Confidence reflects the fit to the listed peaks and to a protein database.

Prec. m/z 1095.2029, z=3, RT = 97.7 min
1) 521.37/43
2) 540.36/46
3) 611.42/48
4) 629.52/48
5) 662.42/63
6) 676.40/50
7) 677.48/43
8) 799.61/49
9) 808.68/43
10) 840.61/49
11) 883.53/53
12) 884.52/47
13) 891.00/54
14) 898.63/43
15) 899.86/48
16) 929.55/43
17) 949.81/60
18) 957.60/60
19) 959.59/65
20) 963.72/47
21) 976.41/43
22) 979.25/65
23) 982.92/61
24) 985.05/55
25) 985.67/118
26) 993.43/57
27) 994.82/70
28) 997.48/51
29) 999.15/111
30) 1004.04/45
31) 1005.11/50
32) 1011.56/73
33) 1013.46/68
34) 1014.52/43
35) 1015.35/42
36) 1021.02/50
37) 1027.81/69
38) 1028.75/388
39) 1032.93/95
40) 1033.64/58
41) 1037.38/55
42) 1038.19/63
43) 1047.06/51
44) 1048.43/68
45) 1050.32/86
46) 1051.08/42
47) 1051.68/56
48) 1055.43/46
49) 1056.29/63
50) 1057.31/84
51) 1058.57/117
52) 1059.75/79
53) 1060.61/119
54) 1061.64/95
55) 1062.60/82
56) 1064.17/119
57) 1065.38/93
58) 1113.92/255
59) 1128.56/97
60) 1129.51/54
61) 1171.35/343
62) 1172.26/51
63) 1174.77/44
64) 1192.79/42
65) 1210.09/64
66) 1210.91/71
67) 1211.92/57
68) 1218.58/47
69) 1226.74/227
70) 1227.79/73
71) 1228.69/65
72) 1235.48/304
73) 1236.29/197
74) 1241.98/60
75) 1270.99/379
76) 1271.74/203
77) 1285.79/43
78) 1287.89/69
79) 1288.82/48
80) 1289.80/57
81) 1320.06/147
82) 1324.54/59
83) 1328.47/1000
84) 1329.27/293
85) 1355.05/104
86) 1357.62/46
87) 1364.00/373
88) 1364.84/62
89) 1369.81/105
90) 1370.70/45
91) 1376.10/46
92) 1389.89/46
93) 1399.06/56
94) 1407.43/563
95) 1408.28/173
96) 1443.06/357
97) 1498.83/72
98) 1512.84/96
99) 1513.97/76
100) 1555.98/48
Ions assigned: 662.42 [y(5)]; 799.61 [y(6) +H]; 898.63 [y(7) +V]; 1128.56 [y(9) +TE]; 1369.81 [y(12) +GAL]; 1498.83 [y(13) +E]; 985.05 [y(18) 2+]; 1028.75 [y(19) 2+ +S]; 1113.92 [y(21) 2+ +GI]; 1171.35 [y(22) 2+ +D]; 1235.48 [y(23) 2+ +Q[Deamidated]]; 1270.99 [y(24) 2+ +A]; 1328.47 [y(25) 2+ +N]; 1364.00 [y(26) 2+ +A]; 1407.43 [y(27) 2+ +S]; 1443.06 [y(28) 2+ +A]; 629.52 [b(7)]; 1058.57 [b(11)]; 1226.74 [y(23)-H2O 2+]; 540.36 [b(6)-H2O]; 611.42 [b(7)-H2O]; 1059.75 [b(11) isotope]; 1129.51 [y(9) isotope]; 1370.70 [y(12) isotope]
First choice: GLTQASANAQ[Deamidated]DGISAVQTAEGALTEVHDMLQR, probability 50%; GLTQASAN[Deamidated]AQDGISAVQTAEGALTEVHDMLQR, probability 20%; GLTQASANAQDGISAVQ[Deamidated]TAEGALTEVHDMLQR, probability 15%; none of these, probability 15%

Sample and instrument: Experimental condition: organism: Mus musculus gut microbiota; material: stool; treatment: 15N-labelled diet; mixture: labelled sample plus unlabelled day 0 reference. Cleaved with trypsin. Fragmentation was carried out by CID, with LTQ Orbitrap Elite as the instrument. The fragment scans are low resolution (about ±0.5 m/z).